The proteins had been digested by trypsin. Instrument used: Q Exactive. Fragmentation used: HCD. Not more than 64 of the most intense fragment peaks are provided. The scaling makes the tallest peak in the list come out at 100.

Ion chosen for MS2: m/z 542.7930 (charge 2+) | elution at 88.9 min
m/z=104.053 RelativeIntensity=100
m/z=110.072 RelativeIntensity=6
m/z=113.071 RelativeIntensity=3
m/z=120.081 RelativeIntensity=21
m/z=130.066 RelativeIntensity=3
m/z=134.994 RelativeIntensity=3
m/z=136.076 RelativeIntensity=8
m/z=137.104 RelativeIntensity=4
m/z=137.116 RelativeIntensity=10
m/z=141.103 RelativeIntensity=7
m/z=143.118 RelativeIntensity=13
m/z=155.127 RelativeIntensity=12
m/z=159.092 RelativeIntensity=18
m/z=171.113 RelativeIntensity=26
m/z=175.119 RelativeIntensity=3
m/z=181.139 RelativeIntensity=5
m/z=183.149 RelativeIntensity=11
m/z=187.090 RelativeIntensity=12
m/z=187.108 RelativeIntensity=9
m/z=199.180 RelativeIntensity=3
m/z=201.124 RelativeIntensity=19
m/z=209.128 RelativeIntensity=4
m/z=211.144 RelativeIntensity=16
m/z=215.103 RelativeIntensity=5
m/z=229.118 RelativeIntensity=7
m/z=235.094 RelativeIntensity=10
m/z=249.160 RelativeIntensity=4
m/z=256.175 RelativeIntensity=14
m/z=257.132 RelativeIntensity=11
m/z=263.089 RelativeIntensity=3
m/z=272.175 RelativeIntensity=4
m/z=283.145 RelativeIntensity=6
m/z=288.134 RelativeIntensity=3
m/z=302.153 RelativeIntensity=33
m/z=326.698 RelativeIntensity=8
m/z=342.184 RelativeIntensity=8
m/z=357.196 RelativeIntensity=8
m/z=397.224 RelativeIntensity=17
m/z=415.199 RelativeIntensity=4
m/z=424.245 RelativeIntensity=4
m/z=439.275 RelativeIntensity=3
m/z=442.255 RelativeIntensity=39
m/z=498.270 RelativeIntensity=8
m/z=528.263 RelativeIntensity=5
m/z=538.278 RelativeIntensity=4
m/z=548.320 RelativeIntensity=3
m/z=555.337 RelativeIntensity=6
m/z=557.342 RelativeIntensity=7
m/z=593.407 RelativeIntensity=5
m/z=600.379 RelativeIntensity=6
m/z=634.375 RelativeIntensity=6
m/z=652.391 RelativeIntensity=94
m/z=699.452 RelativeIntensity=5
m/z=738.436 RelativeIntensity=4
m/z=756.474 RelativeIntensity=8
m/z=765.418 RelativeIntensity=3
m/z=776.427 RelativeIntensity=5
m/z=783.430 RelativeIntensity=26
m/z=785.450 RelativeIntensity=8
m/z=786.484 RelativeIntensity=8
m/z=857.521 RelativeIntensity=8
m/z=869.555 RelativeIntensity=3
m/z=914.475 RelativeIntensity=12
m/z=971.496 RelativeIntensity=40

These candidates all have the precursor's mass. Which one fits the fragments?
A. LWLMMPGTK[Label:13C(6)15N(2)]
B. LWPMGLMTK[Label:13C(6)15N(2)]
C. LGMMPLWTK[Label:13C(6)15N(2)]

C, sequence LGMMPLWTK[Label:13C(6)15N(2)]. Count of matched b and y ions: 3 for A, 5 for B and 11 for C.

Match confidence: almost certain, 99%
Assignments:
104.053	imm(M)
652.391	y5
971.496	y8
442.255	y3
302.153	b3
171.113	b2
783.430	y6
159.092	imm(W)
397.224	internal PLW
211.144	internal PL
256.175	y2
143.118	a2
155.127	y1
914.475	y7
183.149	internal PL-CO
235.094	internal MM-CO
137.116	y1-H2O
498.270	internal PLWT
326.698	y5²⁺
342.184	internal MPL
555.337	y4
634.375	y5-H2O
528.263	internal MPLW
424.245	y3-H2O
765.418	y6-H2O
263.089	internal MM
288.134	internal WT